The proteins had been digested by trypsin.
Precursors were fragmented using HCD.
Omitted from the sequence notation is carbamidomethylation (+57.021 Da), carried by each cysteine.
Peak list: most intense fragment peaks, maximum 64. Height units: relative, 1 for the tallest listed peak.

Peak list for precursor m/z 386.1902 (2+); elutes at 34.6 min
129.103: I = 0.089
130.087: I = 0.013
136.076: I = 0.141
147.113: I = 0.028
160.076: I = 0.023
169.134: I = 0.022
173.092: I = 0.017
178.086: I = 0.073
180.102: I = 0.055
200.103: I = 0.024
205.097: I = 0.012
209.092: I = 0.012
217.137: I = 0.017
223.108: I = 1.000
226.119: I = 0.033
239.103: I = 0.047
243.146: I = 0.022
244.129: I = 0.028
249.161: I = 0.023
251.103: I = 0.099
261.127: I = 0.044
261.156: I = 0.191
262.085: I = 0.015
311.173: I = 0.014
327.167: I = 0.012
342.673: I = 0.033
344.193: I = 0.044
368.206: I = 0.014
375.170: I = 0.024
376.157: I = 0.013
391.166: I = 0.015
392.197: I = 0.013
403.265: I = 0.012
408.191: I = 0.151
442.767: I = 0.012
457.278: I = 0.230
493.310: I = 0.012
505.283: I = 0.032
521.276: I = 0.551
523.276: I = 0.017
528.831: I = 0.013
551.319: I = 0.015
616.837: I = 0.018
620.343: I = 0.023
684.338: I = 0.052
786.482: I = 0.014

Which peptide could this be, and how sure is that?
SYLM(ox)NK [confident, 99%]

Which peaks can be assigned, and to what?
129.103 = y1-H2O | 130.087 = y1-NH3 | 136.076 = immonium Y | 147.113 = y1 | 223.108 = a2 | 243.146 = y2-H2O | 244.129 = y2-NH3 | 251.103 = b2 | 261.127 = LM(ox) internal | 261.156 = y2 | 262.085 = M(ox)N internal | 342.673 = y5^2+ | 344.193 = y3-CH4SO | 375.170 = LM(ox)N internal | 391.166 = y3-NH3 | 408.191 = y3 | 457.278 = y4-CH4SO | 521.276 = y4 | 620.343 = y5-CH4SO | 684.338 = y5